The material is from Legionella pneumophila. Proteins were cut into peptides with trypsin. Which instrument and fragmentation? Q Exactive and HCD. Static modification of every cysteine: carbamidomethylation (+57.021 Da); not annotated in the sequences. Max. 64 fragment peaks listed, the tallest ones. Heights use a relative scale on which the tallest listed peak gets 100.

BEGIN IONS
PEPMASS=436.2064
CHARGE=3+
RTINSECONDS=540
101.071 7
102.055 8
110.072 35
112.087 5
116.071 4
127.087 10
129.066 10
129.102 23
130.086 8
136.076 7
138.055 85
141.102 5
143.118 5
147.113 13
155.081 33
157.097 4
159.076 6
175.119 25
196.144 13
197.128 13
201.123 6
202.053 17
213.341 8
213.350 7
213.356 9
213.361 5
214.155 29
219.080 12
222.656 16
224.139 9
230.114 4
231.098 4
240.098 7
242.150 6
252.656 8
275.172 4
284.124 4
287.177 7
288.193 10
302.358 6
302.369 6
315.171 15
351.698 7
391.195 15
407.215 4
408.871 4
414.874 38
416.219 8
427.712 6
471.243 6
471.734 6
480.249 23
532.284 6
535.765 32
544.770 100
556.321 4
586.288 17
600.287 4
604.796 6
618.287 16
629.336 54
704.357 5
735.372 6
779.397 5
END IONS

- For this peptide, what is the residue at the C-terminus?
  Arginine (R).

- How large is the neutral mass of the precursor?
  In daltons, 1305.597, from (m/z − 1.00728) × 3.

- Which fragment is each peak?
  175.12 = y1 +R, 222.66 = y3++ +LR, 287.18 = y4++ +E, 351.70 = y5++ +E, 416.22 = y6++ +E, 480.25 = y7++ +Q, 544.77 = y8++ +E, 618.29 = y9++ +M[Oxidation], 219.08 = b2 +AM[Oxidation], 556.32 = y4-NH3, 407.22 = y6-H2O++, 471.24 = y7-H2O++, 471.73 = y7-NH3++, 535.77 = y8-H2O++, 586.29 = y9-CH4SO++, 155.08 = b2-CH4SO, 284.12 = b3-CH4SO, 414.87 = precursor-CH4SO+++, 101.07 = immonium Q, 102.06 = immonium E, 112.09 = immonium R-NH3

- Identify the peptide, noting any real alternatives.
  - AM[Oxidation]EQEEELRR (0.99)

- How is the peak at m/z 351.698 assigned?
  Ion y5++ is the peak at m/z 351.698: the last 5 residues (EELRR), charge 2+.

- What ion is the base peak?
  m/z 544.770: y8++, the last 8 residues (EQEEELRR), charge 2+.